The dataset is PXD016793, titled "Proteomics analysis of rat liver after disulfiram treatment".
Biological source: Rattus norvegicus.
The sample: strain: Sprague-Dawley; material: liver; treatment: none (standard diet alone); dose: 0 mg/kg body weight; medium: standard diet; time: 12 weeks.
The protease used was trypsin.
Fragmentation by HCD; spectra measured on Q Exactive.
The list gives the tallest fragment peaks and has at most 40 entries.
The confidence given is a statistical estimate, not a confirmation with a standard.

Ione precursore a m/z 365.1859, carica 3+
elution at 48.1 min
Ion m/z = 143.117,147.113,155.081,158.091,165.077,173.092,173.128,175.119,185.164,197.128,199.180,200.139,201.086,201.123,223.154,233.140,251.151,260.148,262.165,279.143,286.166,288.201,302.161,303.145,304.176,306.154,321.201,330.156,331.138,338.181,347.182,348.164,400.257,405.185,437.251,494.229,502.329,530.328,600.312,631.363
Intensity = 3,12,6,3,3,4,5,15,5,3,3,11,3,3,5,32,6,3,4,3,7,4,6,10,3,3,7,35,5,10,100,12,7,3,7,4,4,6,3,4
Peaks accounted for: y1 (175.119); y2 (338.181); y3 (437.251); y4 (600.312); b2 (251.151); b5 (494.229); y1-NH3 (158.091); b2-H2O (233.140); b3-H2O (348.164); b4-H2O (405.185); a2 (223.154)
Peptide call: HIDGAYVYR
Probability: 0.99
PTMs: none
Protein: Aldo-keto reductase family 1 member D1 (Akr1d1, P31210)
Position in protein: 50-58
Species: Rattus norvegicus
Residues the ladder does not order: H1-I2, D3-A5